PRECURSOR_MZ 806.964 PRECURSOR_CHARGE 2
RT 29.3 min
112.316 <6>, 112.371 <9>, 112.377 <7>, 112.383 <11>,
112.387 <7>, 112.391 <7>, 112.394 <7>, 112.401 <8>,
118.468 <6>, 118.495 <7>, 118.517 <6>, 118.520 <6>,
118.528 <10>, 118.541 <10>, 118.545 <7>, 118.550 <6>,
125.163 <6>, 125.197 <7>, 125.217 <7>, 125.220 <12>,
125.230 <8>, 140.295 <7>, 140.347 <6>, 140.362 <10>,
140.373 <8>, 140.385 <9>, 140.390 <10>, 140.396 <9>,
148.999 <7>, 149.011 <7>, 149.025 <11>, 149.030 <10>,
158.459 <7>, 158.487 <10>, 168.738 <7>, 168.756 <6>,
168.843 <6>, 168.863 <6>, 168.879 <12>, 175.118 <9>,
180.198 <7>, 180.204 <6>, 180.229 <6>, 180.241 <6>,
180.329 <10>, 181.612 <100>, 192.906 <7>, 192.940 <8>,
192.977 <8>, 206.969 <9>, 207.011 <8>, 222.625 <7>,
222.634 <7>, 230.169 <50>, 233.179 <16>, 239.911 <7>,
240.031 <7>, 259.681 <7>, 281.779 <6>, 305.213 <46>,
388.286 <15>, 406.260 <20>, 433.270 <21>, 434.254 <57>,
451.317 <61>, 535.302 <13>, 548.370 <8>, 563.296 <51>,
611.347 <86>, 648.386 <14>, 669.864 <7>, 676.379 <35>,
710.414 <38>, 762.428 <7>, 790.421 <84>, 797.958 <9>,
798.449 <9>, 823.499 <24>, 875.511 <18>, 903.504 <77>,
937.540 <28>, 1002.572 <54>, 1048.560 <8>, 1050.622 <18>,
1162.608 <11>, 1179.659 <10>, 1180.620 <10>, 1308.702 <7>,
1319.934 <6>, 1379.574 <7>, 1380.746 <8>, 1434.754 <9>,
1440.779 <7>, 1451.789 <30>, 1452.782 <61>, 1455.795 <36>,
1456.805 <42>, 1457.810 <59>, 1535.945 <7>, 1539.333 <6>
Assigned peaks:
- tag ion, 305.213
- a1, 406.260
- b1, 434.254
- y1, 451.317
- a2, 535.302
- b2, 563.296
- y2, 611.347
- a3, 648.386
- b3, 676.379
- y3, 710.414
- a4, 762.428
- b4, 790.421
- prec-H2O++, 797.958
- prec-NH3++, 798.449
- y4, 823.499
- a5, 875.511
- b5, 903.504
- y5, 937.540
- b6, 1002.572
- y6, 1050.622
- b7, 1162.608
- y7, 1179.659
Plausible peptides: {"[TMTpro]-EELNLVC[Carbamidomethyl]K[TMTpro]": "99%"}
Modifications: a TMTpro tag on the N-terminus, carbamidomethylation on C7 and a TMTpro tag on K8; Chemical formula: C58[13C]14H123N13[15N]4O21S; Theoretical neutral mass: 1611.9151 Da; Explained intensity: 44%; Cleavages seen: 7 of 7; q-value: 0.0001; Source protein: Pseudouridylate synthase RPUSD4, mitochondrial (RPUSD4, Q96CM3); Position in protein: 337-344; Protein's organism: Homo sapiens; Neutral mass: 1611.913 Da; Residues whose order the peaks leave open: none

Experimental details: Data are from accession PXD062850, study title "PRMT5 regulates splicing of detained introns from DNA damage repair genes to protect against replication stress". The sample is from Homo sapiens. The protein sample was treated with trypsin for digestion. Fragment spectra were generated by HCD and measured on Orbitrap Eclipse.